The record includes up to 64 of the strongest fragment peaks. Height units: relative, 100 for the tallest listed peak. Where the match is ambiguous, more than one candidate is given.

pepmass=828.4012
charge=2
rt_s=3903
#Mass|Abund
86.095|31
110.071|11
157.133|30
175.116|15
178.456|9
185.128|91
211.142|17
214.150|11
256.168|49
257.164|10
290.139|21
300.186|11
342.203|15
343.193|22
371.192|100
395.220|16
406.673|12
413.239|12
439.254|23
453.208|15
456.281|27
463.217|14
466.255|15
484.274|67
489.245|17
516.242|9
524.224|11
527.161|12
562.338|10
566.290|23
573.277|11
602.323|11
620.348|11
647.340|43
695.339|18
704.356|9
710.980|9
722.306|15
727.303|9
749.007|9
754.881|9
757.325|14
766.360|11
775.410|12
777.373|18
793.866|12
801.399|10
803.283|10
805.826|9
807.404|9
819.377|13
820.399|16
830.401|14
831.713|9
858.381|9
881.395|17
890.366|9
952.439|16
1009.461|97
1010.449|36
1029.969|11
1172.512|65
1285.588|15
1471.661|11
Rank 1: LAADLYGADAELYDR 0.99
Modifications: none
Molecular formula: C73H110N18O26
Calculated mass: 1654.7839 Da
Intensity explained: 59%
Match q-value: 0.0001
Precursor neutral mass: 1654.788 Da
Labelled peaks:
86.095 → imm. L/I
157.133 → a2
175.116 → y1
185.128 → b2
256.168 → b3
371.192 → b4
453.208 → y3
456.281 → a5
463.217 → internal-ADLY
484.274 → b5
566.290 → y4
647.340 → b6
695.339 → y5
704.356 → b7
766.360 → y6
775.410 → b8
881.395 → y7
952.439 → y8
1009.461 → y9
1172.512 → y10
1285.588 → y11
1471.661 → y13

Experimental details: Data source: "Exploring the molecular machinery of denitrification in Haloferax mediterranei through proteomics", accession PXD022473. Derived from Haloferax mediterranei ATCC 33500. Sample conditions: strain: R-4 (ATCC 33500); material: membrane fraction (detergent micelles); genotype: wild type; treatment: anaerobic with 50 mM nitrate (denitrifying); time: 6 days anaerobic incubation; medium: 20% salt water with 0.5% yeast extract; extract: Triton X-100 solubilised membrane proteins; method: reversed-phase peptide LC, positive ESI QTOF, Auto MS/MS. The digestion used trypsin. Fragmentation technique: CID.